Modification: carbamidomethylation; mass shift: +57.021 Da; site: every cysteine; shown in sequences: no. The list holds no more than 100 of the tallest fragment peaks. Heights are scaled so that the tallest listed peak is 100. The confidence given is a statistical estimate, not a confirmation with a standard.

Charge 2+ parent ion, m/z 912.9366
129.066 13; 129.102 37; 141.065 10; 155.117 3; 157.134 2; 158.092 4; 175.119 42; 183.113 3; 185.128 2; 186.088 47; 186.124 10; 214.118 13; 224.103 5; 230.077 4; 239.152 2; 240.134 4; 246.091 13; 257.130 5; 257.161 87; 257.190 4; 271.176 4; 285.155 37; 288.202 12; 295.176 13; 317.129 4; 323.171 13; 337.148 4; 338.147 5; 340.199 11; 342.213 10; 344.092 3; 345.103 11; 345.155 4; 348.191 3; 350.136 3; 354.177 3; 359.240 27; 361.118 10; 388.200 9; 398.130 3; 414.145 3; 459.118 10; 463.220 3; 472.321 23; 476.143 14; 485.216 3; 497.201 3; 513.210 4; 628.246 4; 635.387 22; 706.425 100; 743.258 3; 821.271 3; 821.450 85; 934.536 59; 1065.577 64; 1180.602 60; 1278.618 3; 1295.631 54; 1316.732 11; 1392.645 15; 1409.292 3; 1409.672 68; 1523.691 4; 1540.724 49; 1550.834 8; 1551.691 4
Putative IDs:
* AGGVMNDDMIDAYIALR	0.99
Modifications: none; Precursor mass error: +2.2 ppm; Explained intensity: 82%
Interpreted peaks: y1 +R 175.119; y2 +L 288.202; y3 +A 359.240; y4 +I 472.321; y5 +Y 635.387; y6 +A 706.425; y7 +D 821.450; y8 +I 934.536; y9 +M 1065.577; y10 +D 1180.602; y11 +D 1295.631; y12 +N 1409.672; y13 +M 1540.724; b2 +AG 129.066; b3 +G 186.088; b4 +V 285.155; y2-NH3 271.176; y3-NH3 342.213; y12-NH3 1392.645; y13-NH3 1523.691; b6-NH3 513.210; a3 158.092; a4 257.161; int. IA-CO 157.134; int. IA 185.128; int. GGV 214.118; int. ND 230.077; int. MN 246.091; int. NDD 345.103; int. AYI 348.191; int. DAY 350.136; int. MND 361.118; int. IDAY 463.220; int. MNDD 476.143

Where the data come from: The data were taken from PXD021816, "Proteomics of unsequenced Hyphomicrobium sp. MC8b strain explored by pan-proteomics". Source species: Hyphomicrobium sp. MC8b. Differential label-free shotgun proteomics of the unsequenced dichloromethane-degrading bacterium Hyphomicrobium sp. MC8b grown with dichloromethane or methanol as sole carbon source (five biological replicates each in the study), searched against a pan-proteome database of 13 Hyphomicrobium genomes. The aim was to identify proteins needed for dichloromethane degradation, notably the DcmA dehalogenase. Sample conditions: strain: MC8b; material: cells; medium: mineral minimal medium; time: exponential phase; genome: PRJEB40967. Peptides were produced with trypsin as the protease. Instrument: Q Exactive HF.